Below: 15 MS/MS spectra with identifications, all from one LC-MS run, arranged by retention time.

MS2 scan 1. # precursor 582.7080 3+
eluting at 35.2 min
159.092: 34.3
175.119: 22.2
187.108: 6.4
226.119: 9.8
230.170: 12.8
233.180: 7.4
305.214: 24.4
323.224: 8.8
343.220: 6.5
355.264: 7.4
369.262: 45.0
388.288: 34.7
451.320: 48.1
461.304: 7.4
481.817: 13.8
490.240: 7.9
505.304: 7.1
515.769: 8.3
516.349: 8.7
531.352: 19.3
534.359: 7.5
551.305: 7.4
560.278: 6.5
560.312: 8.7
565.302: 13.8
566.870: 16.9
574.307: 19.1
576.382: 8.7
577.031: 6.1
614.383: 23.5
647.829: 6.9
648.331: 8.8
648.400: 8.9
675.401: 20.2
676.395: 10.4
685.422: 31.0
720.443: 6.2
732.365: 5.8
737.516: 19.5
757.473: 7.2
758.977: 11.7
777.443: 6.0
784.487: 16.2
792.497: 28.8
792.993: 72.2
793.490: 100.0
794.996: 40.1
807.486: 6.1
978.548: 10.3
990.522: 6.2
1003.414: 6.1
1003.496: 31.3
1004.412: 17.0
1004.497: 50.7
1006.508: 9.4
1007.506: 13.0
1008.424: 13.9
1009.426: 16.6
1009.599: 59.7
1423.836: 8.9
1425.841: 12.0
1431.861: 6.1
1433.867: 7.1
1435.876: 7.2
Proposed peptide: (tmtpro)-K(tmtpro)PQVAYK(tmtpro), probability 98%
Monoisotopic mass: 1745.1021 Da
Mass error: +0.0 ppm
Share of listed intensity explained: 30%
Bonds covered: 5 of 6
Labelled peaks: 451.32: y(1), 614.38: y(2), 685.42: y(3), 784.49: y(4), 1009.60: y(6), 505.30: y(6)^2, 737.52: b(1), 369.26: b(1)^2, 481.82: b(3)^2, 531.35: b(4)^2, 566.87: b(5)^2, 648.40: b(6)^2, 577.03: p-17^3, 305.21: tag ion

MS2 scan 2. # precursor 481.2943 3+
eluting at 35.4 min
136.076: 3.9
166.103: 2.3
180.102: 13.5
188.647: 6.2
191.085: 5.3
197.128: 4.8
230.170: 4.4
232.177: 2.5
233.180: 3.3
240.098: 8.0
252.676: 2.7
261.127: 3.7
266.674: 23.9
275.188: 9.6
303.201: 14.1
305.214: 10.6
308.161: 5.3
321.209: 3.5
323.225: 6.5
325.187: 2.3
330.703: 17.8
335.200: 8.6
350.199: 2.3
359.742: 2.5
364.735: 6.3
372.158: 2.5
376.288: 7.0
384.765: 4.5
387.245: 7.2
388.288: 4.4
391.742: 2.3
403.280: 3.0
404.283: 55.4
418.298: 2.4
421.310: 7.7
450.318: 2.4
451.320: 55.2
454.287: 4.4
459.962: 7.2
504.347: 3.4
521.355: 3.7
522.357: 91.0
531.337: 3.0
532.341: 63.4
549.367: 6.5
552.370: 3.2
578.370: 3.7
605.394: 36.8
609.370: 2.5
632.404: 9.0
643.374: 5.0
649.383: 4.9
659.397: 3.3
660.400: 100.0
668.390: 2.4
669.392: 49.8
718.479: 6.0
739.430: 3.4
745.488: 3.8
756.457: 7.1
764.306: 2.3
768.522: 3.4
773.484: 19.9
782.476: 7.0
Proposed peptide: (tmtpro)-VQQLM(ox)AK(tmtpro), probability 99%
Monoisotopic mass: 1440.8620 Da
Mass error: -0.6 ppm
Share of listed intensity explained: 73%
Bonds covered: 6 of 6
Labelled peaks: 451.32: y(1), 522.36: y(2), 669.39: y(3), 335.20: y(3)^2, 782.48: y(4), 391.74: y(4)^2, 404.28: b(1), 532.34: b(2), 660.40: b(3), 773.48: b(4), 605.39: y(3)-64, 303.20: y(3)-64^2, 718.48: y(4)-64, 359.74: y(4)-64^2, 643.37: b(3)-17, 756.46: b(4)-17, 376.29: a(1), 504.35: a(2), 632.40: a(3), 745.49: a(4), 459.96: p-64^3, 261.13: int LM(ox), 305.21: tag ion

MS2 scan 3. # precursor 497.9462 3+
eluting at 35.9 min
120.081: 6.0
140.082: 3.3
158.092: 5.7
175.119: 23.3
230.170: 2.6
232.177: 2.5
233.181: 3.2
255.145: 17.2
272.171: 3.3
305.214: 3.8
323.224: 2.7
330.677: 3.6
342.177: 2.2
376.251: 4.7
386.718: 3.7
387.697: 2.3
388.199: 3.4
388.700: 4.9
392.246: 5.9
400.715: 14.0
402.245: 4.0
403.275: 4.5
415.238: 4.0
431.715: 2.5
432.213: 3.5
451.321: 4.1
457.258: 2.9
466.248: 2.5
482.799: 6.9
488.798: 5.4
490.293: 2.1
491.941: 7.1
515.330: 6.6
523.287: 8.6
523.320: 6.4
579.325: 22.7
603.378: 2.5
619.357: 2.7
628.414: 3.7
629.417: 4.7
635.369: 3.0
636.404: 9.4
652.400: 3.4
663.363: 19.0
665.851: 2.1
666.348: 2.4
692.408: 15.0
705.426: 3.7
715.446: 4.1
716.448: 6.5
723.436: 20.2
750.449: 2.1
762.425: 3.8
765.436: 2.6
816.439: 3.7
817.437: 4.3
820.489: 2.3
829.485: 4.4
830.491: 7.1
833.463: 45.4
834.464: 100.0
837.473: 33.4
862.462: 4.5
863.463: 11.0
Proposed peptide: (tmtpro)-TAGEHLGVTFR, probability 90%
Monoisotopic mass: 1490.8166 Da
Mass error: +0.1 ppm
Share of listed intensity explained: 23%
Bonds covered: 4 of 10
Labelled peaks: 175.12: y(1), 579.33: y(5), 692.41: y(6), 415.24: y(7)^2, 663.36: b(4), 400.72: b(5)^2, 457.26: b(6)^2, 158.09: y(1)-17, 635.37: a(4), 491.94: p-18^3, 120.08: imm. F, 305.21: tag ion

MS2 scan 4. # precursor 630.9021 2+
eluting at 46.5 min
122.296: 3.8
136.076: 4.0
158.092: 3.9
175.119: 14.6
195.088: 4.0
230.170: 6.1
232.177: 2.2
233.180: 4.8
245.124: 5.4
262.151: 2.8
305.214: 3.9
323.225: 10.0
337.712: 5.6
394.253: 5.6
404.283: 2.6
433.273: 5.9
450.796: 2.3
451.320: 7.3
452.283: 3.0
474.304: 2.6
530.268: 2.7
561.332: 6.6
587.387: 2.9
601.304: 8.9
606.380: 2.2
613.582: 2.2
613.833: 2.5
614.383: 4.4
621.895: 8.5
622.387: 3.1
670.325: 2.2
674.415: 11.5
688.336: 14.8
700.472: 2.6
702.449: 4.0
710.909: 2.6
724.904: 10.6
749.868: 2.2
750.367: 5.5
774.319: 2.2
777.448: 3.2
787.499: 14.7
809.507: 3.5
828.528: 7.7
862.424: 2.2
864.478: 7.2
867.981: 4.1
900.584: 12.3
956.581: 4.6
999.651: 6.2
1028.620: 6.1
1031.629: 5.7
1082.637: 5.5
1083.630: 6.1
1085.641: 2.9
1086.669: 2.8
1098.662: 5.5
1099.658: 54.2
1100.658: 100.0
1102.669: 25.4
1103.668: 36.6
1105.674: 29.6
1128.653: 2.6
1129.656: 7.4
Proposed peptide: (tmtpro)-QQLLLVSR, probability 99%
Monoisotopic mass: 1259.7886 Da
Mass error: +0.8 ppm
Share of listed intensity explained: 21%
Bonds covered: 7 of 7
Labelled peaks: 175.12: y(1), 262.15: y(2), 474.30: y(4), 587.39: y(5), 700.47: y(6), 828.53: y(7), 433.27: b(1), 561.33: b(2), 674.42: b(3), 787.50: b(4), 900.58: b(5), 999.65: b(6), 158.09: y(1)-17, 245.12: y(2)-17, 621.90: p-18^2, 622.39: p-17^2, 305.21: tag ion

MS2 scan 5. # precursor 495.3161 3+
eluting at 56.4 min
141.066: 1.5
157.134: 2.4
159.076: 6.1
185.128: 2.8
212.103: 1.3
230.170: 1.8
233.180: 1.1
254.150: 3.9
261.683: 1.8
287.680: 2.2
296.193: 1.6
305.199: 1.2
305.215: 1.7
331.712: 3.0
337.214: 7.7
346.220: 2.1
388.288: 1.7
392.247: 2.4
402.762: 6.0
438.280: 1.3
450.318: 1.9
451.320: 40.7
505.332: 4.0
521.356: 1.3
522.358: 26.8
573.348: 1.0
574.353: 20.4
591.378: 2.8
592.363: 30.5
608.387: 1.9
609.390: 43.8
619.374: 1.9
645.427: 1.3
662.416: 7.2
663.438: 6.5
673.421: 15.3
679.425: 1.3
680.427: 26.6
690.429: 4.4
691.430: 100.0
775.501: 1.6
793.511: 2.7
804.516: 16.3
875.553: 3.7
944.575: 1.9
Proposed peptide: (tmtpro)-SLSVIASAK(tmtpro), probability 99%
Monoisotopic mass: 1482.9267 Da
Mass error: -0.1 ppm
Share of listed intensity explained: 90%
Bonds covered: 8 of 8
Labelled peaks: 451.32: y(1), 522.36: y(2), 261.68: y(2)^2, 609.39: y(3), 305.20: y(3)^2, 680.43: y(4), 793.51: y(5), 392.25: b(1), 505.33: b(2), 592.36: b(3), 691.43: b(4), 804.52: b(5), 875.55: b(6), 591.38: y(3)-18, 296.19: y(3)-18^2, 662.42: y(4)-18, 331.71: y(4)-18^2, 775.50: y(5)-18, 438.28: y(6)-17^2, 574.35: b(3)-18, 673.42: b(4)-18, 944.58: b(7)-18, 663.44: a(4), 141.07: int AS-18, 157.13: int IA-28, 159.08: int AS, 185.13: int IA, 305.22: tag ion

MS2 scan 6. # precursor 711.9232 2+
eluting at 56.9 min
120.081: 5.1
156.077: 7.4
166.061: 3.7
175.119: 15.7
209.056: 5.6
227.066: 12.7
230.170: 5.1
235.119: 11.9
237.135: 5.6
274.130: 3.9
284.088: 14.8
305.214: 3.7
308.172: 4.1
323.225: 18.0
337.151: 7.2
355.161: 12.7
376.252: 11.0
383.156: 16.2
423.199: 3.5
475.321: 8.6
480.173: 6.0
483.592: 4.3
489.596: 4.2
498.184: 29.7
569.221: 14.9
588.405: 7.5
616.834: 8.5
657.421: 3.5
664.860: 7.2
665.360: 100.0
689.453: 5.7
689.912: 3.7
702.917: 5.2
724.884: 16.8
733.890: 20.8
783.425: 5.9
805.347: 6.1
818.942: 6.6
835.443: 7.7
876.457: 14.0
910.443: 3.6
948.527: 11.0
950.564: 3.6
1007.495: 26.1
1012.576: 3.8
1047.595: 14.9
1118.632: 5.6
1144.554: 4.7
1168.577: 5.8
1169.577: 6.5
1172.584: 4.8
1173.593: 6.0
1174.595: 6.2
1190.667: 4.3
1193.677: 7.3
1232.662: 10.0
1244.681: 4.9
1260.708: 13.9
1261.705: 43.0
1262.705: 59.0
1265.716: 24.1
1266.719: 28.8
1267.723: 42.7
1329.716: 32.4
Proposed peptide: (tmtpro)-AVITFNQGLR, probability 90%
Monoisotopic mass: 1421.8315 Da
Mass error: +0.2 ppm
Share of listed intensity explained: 12%
Bonds covered: 6 of 9
Labelled peaks: 175.12: y(1), 835.44: y(7), 948.53: y(8), 1047.60: y(9), 376.25: b(1), 475.32: b(2), 588.41: b(3), 689.45: b(4), 950.56: b(6), 702.92: p-18^2, 120.08: imm. F, 305.21: tag ion

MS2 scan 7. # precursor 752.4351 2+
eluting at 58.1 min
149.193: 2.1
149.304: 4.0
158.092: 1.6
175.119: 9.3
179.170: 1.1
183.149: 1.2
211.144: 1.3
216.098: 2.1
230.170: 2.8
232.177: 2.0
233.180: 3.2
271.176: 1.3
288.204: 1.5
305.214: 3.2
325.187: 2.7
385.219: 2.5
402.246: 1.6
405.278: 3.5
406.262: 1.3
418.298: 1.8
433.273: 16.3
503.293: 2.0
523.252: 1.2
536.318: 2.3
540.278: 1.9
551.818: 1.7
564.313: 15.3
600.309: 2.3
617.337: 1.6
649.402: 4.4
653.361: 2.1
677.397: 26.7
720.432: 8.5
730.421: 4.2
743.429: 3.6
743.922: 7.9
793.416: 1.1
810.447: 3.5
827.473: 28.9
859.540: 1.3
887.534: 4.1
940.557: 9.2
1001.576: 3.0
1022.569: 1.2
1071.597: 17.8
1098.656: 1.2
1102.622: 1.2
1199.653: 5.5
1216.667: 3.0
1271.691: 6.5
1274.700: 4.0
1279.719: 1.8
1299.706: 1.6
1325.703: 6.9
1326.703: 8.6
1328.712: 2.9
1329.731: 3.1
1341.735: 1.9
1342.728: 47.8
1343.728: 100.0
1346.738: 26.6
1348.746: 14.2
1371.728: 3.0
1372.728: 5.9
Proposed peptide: (tmtpro)-QMLPLNTNIR, probability 99%
Monoisotopic mass: 1502.8564 Da
Mass error: -0.5 ppm
Share of listed intensity explained: 41%
Bonds covered: 9 of 9
Labelled peaks: 175.12: y(1), 288.20: y(2), 402.25: y(3), 503.29: y(4), 617.34: y(5), 730.42: y(6), 827.47: y(7), 940.56: y(8), 1071.60: y(9), 433.27: b(1), 564.31: b(2), 677.40: b(3), 887.53: b(5), 1001.58: b(6), 1102.62: b(7), 1216.67: b(8), 158.09: y(1)-17, 271.18: y(2)-17, 385.22: y(3)-17, 600.31: y(5)-17, 810.45: y(7)-17, 405.28: a(1), 536.32: a(2), 649.40: a(3), 859.54: a(5), 743.43: p-18^2, 743.92: p-17^2, 325.19: int PLN, 540.28: int PLNTN, 653.36: int PLNTNI, 305.21: tag ion

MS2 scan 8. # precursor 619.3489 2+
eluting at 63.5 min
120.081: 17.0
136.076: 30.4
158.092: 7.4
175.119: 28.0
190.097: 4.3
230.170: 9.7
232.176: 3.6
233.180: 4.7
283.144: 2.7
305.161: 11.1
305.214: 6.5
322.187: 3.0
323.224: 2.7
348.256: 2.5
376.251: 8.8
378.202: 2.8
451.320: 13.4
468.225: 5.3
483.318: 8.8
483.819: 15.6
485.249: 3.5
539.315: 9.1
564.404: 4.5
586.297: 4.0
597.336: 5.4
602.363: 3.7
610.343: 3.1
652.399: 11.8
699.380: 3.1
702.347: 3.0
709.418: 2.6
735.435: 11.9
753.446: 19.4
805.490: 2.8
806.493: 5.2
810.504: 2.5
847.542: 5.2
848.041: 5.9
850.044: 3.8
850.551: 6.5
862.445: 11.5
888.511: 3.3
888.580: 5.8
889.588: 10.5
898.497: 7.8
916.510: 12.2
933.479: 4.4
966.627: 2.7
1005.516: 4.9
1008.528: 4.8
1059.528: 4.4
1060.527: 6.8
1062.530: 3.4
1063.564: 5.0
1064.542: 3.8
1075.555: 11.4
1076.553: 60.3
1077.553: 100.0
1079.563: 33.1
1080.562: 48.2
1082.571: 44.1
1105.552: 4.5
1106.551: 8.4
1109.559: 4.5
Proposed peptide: (tmtpro)-AYLTYFR, probability 99%
Monoisotopic mass: 1236.6827 Da
Mass error: +0.4 ppm
Share of listed intensity explained: 31%
Bonds covered: 6 of 6
Labelled peaks: 175.12: y(1), 322.19: y(2), 485.25: y(3), 586.30: y(4), 699.38: y(5), 862.45: y(6), 376.25: b(1), 539.32: b(2), 652.40: b(3), 753.45: b(4), 916.51: b(5), 158.09: y(1)-17, 305.16: y(2)-17, 468.23: y(3)-17, 735.44: b(4)-18, 898.50: b(5)-18, 348.26: a(1), 888.51: a(5), 610.34: p-18^2, 378.20: int YLT, 120.08: imm. F, 136.08: imm. Y, 305.21: tag ion

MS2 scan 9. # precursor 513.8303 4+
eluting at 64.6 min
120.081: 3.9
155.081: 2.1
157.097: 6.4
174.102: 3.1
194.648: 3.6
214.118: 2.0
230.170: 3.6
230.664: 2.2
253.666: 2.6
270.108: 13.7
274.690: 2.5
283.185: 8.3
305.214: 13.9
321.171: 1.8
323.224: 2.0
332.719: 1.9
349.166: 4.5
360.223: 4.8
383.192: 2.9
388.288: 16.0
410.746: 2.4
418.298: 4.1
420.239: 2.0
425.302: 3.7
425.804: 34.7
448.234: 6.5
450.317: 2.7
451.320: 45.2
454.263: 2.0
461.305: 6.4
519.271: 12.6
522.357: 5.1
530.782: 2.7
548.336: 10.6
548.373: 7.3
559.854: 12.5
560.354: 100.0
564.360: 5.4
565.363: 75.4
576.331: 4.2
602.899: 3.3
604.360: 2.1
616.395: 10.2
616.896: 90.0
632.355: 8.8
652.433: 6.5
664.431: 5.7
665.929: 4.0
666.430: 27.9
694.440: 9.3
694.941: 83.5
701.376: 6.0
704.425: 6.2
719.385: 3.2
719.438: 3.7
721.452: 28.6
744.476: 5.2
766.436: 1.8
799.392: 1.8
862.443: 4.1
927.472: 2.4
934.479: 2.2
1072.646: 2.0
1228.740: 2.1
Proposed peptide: (tmtpro)-LK(tmtpro)PGDLVGVNK(tmtpro), probability 99%
Monoisotopic mass: 2051.2924 Da
Mass error: -0.2 ppm
Share of listed intensity explained: 74%
Bonds covered: 8 of 10
Labelled peaks: 451.32: y(1), 565.36: y(2), 283.19: y(2)^2, 664.43: y(3), 332.72: y(3)^2, 721.45: y(4), 418.30: b(1), 425.80: b(2)^2, 560.35: b(5)^2, 616.90: b(6)^2, 666.43: b(7)^2, 694.94: b(8)^2, 744.48: b(9)^2, 548.34: y(2)-17, 704.43: y(4)-17, 155.08: int PG, 157.10: int VG, 214.12: int VN, 270.11: int PGD, 383.19: int PGDL, 305.21: tag ion

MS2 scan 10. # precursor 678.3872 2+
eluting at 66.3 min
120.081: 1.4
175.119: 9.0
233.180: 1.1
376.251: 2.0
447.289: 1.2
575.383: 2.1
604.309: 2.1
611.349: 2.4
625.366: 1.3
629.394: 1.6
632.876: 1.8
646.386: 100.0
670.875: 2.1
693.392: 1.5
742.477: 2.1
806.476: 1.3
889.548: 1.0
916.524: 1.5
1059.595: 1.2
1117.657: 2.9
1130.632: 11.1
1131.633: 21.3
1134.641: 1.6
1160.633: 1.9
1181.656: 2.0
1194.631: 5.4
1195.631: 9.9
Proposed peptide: (tmtpro)-AAM(ox)VLFLDR, probability 90%
Monoisotopic mass: 1354.7603 Da
Mass error: -0.4 ppm
Share of listed intensity explained: 66%
Bonds covered: 5 of 8
Labelled peaks: 175.12: y(1), 376.25: b(1), 447.29: b(2), 693.39: b(4), 806.48: b(5), 1181.66: b(8), 916.52: y(8)-64, 629.39: b(4)-64, 742.48: b(5)-64, 889.55: b(6)-64, 1117.66: b(8)-64, 646.39: p-64^2, 120.08: imm. F

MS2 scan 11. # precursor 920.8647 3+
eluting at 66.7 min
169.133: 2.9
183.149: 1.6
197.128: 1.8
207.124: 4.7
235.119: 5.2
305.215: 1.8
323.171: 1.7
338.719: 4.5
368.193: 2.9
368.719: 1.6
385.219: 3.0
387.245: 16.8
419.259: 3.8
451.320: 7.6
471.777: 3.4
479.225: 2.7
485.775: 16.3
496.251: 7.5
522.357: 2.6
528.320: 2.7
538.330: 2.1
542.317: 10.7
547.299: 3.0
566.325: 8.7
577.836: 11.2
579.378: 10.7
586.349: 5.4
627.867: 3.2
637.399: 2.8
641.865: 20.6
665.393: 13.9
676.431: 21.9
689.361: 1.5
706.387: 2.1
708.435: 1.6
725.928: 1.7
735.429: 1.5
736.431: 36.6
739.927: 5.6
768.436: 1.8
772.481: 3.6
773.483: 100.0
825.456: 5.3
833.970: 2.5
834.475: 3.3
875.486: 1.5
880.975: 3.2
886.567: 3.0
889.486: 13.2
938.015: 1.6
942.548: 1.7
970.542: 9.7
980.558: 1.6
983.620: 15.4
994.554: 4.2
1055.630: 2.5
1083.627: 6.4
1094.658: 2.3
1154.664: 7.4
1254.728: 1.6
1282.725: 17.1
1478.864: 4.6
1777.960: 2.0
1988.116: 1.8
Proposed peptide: (tmtpro)-NFVAPHLAQPVGNQPLPPGAK(tmtpro), probability 99%
Monoisotopic mass: 2759.5732 Da
Mass error: -0.3 ppm
Share of listed intensity explained: 90%
Bonds covered: 18 of 20
Labelled peaks: 451.32: y(1), 522.36: y(2), 579.38: y(3), 676.43: y(4), 338.72: y(4)^2, 773.48: y(5), 387.25: y(5)^2, 886.57: y(6), 983.62: y(7), 419.26: b(1), 566.33: b(2), 665.39: b(3), 736.43: b(4), 970.54: b(6), 485.78: b(6)^2, 1083.63: b(7), 542.32: b(7)^2, 1154.66: b(8), 577.84: b(8)^2, 1282.73: b(9), 641.87: b(9)^2, 739.93: b(11)^2, 768.44: b(12)^2, 825.46: b(13)^2, 1777.96: b(14), 889.49: b(14)^2, 938.02: b(15)^2, 1988.12: b(16), 994.55: b(16)^2, 1094.66: y(8)-17, 880.98: b(14)-17^2, 538.33: a(2), 637.40: a(3), 708.44: a(4), 942.55: a(6), 1055.63: a(7), 1254.73: a(9), 169.13: int PV-28, 197.13: int PV, 207.12: int PH-28, 235.12: int PH, 323.17: int PPGA, 368.19: int PVGN, 496.25: int PVGNQ, 547.30: int PHLAQ, 305.22: tag ion

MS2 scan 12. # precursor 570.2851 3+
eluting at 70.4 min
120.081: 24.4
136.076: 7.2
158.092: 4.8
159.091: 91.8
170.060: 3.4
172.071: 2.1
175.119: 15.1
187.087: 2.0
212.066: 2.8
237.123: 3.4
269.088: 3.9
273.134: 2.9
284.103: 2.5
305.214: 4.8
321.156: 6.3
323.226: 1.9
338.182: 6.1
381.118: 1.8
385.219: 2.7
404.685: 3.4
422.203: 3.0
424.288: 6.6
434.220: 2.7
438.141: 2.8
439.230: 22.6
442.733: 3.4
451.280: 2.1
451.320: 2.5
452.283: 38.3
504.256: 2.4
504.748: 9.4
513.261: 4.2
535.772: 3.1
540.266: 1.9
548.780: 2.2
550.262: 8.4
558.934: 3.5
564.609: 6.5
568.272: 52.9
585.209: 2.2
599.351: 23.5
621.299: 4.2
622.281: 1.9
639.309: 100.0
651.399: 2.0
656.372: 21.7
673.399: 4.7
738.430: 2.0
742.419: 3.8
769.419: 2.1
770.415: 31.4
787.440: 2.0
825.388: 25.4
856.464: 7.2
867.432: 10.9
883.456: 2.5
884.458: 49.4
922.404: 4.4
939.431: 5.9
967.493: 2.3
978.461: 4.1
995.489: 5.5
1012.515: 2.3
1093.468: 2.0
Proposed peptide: (tmtpro)-FFGNNWAETYR, probability 99%
Monoisotopic mass: 1707.8330 Da
Mass error: +0.3 ppm
Share of listed intensity explained: 86%
Bonds covered: 10 of 10
Labelled peaks: 175.12: y(1), 338.18: y(2), 439.23: y(3), 568.27: y(4), 639.31: y(5), 825.39: y(6), 939.43: y(7), 452.28: b(1), 599.35: b(2), 656.37: b(3), 770.42: b(4), 884.46: b(5), 158.09: y(1)-17, 321.16: y(2)-17, 422.20: y(3)-17, 550.26: y(4)-18, 621.30: y(5)-18, 622.28: y(5)-17, 404.69: y(6)-17^2, 922.40: y(7)-17, 1093.47: y(9)-17, 867.43: b(5)-17, 424.29: a(1), 742.42: a(4), 856.46: a(5), 564.61: p-17^3, 172.07: int GN, 120.08: imm. F, 136.08: imm. Y, 159.09: imm. W, 305.21: tag ion

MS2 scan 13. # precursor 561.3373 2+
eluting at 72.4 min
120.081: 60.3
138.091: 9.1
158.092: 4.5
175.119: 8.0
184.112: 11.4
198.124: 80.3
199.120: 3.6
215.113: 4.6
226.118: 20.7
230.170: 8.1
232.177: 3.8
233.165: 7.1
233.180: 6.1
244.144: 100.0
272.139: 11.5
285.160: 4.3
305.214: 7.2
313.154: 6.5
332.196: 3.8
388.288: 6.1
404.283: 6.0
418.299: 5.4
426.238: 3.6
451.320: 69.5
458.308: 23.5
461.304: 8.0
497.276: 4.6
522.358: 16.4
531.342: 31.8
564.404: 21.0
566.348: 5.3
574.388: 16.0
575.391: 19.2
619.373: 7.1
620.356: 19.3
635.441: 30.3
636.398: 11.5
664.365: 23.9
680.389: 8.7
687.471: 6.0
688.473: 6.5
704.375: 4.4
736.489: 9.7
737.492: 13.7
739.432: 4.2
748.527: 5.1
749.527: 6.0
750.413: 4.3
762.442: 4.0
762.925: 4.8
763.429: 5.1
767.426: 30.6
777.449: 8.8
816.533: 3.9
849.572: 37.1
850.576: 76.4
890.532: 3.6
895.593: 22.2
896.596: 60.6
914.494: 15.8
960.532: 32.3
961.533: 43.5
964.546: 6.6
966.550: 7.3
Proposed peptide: (tmtpro)-IMDILGR, probability 90%
Monoisotopic mass: 1120.6599 Da
Mass error: +0.1 ppm
Share of listed intensity explained: 8%
Bonds covered: 5 of 6
Labelled peaks: 175.12: y(1), 458.31: y(4), 704.38: y(6), 418.30: b(1), 664.37: b(3), 777.45: b(4), 890.53: b(5), 158.09: y(1)-17, 215.11: y(2)-17, 305.21: tag ion

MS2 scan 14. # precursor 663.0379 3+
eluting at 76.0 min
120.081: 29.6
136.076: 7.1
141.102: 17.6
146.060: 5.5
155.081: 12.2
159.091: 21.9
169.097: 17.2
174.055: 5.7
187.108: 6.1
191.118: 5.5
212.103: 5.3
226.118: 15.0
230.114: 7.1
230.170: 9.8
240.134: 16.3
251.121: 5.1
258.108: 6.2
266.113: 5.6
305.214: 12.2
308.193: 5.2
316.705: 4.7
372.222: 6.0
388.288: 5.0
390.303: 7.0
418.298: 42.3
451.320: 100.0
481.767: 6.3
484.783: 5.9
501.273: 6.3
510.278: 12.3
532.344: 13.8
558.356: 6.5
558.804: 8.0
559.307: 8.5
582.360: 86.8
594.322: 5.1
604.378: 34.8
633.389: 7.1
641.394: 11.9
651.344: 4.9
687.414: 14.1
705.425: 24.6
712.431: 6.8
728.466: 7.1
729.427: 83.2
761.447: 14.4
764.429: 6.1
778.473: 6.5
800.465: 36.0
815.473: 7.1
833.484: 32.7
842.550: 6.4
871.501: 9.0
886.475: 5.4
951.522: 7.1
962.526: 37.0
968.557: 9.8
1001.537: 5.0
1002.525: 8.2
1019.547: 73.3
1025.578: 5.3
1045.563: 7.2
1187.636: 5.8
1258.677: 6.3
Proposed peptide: (tmtpro)-LWTQEGPAAFMK(tmtpro), probability 99%
Monoisotopic mass: 1986.0894 Da
Mass error: +1.2 ppm
Share of listed intensity explained: 78%
Bonds covered: 11 of 11
Labelled peaks: 451.32: y(1), 582.36: y(2), 729.43: y(3), 800.47: y(4), 871.50: y(5), 968.56: y(6), 484.78: y(6)^2, 1025.58: y(7), 418.30: b(1), 604.38: b(2), 705.43: b(3), 833.48: b(4), 962.53: b(5), 1019.55: b(6), 1187.64: b(8), 1258.68: b(9), 951.52: y(6)-17, 687.41: b(3)-18, 815.47: b(4)-18, 1001.54: b(6)-18, 1002.53: b(6)-17, 390.30: a(1), 141.10: int PA-28, 155.08: int GP, 169.10: int PA, 212.10: int TQ-18, 226.12: int GPA, 230.11: int TQ, 240.13: int PAA, 258.11: int QE, 120.08: imm. F, 159.09: imm. W, 305.21: tag ion

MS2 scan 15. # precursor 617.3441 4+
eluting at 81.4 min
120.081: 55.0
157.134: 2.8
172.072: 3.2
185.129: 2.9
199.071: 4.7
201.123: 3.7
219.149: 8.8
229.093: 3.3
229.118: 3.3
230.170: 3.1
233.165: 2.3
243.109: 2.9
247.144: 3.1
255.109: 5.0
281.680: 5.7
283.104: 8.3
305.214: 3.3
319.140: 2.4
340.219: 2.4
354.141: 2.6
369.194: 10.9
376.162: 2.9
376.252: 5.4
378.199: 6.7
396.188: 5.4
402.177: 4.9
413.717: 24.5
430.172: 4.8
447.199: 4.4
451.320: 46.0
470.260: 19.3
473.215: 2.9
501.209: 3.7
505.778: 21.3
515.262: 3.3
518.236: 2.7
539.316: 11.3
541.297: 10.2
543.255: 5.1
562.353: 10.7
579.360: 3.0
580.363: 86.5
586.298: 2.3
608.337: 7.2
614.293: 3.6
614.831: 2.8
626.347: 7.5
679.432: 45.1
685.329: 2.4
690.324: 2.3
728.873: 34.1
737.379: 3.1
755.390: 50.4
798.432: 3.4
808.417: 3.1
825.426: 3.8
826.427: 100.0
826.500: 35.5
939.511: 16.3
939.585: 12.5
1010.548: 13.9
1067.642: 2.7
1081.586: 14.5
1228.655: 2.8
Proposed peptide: (tmtpro)-AYSEALAAFGNGALFVEK(tmtpro), probability 99%
Monoisotopic mass: 2465.3452 Da
Mass error: +0.9 ppm
Share of listed intensity explained: 74%
Bonds covered: 15 of 17
Labelled peaks: 451.32: y(1), 580.36: y(2), 679.43: y(3), 340.22: y(3)^2, 826.50: y(4), 939.59: y(5), 1067.64: y(7), 376.25: b(1), 539.32: b(2), 626.35: b(3), 755.39: b(4), 826.43: b(5), 939.51: b(6), 1010.55: b(7), 1081.59: b(8), 1228.66: b(9), 562.35: y(2)-18, 281.68: y(2)-18^2, 608.34: b(3)-18, 737.38: b(4)-18, 808.42: b(5)-18, 798.43: a(5), 157.13: int AL-28, 172.07: int GN, 185.13: int AL, 201.12: int VE-28, 219.15: int FV-28, 229.09: int GNG, 229.12: int VE, 243.11: int NGA, 247.14: int FV, 319.14: int FGN, 376.16: int FGNG, 120.08: imm. F, 305.21: tag ion

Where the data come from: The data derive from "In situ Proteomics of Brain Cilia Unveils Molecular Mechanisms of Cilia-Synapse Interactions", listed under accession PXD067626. Organism: Mus musculus. Digestion: trypsin. Spectra were acquired by HCD fragmentation.